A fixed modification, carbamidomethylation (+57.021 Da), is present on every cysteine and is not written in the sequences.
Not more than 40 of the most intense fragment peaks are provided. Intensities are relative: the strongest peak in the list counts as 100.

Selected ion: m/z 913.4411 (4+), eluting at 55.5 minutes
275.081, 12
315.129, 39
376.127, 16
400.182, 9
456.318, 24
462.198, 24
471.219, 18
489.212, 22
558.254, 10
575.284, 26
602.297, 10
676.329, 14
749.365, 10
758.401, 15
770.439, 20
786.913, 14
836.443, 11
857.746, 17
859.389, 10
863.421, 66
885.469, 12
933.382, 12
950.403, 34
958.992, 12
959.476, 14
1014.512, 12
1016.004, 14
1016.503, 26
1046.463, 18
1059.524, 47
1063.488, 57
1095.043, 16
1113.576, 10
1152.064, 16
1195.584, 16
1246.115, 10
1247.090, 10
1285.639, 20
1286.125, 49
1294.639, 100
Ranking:
1. NAEFLTCNIPTSNASNNMVTTEKVEN[Deamidated]GQEPVIK (firm)
Mods: deamidation on N26; Theoretical neutral mass: 3649.7240 Da; Intensity explained: 88%; Bonds covered: 20 of 32; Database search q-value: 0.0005; Source protein: Double-stranded RNA-specific adenosine deaminase (ADAR, P55265); Position in protein: 386-418; Precursor neutral mass: 3649.735 Da
Peak labels:
275.081, 12 = int CN
315.129, 39 = b3
376.127, 16 = int TCN
400.182, 9 = int PTSN
456.318, 24 = y4
462.198, 24 = b4
471.219, 18 = int PTSNA
489.212, 22 = int LTCN
558.254, 10 = b5-NH3
575.284, 26 = b5
602.297, 10 = n/a
676.329, 14 = b6
749.365, 10 = n/a
758.401, 15 = n/a
770.439, 20 = y7
786.913, 14 = y14++
836.443, 11 = y15++
857.746, 17 = n/a
859.389, 10 = n/a
863.421, 66 = y24+++
885.469, 12 = y8
933.382, 12 = b8-NH3
950.403, 34 = b8
958.992, 12 = y17++
959.476, 14 = n/a
1014.512, 12 = y9
1016.004, 14 = y18++
1016.503, 26 = y18++ isotope
1046.463, 18 = b9-NH3
1059.524, 47 = y19++
1063.488, 57 = b9
1095.043, 16 = y20++
1113.576, 10 = y10
1152.064, 16 = y21++
1195.584, 16 = y22++
1246.115, 10 = y23++
1247.090, 10 = n/a
1285.639, 20 = n/a
1286.125, 49 = y24-NH3++
1294.639, 100 = y24++

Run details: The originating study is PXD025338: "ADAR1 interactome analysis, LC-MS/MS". Sample from Homo sapiens. The study examines how the E3 ubiquitin ligase SMURF2 regulates the RNA editing enzyme ADAR1p110 and its protein-protein interactions. Tagged ADAR1p110 or MYC-tagged proteins were immunoprecipitated from transduced HEK-293T cells and the co-purified proteins were identified by LC-MS/MS. Conditions of this sample: strain: HEK-293T; material: cells. Protease: trypsin. MS2 spectra: HCD, acquired on Q Exactive.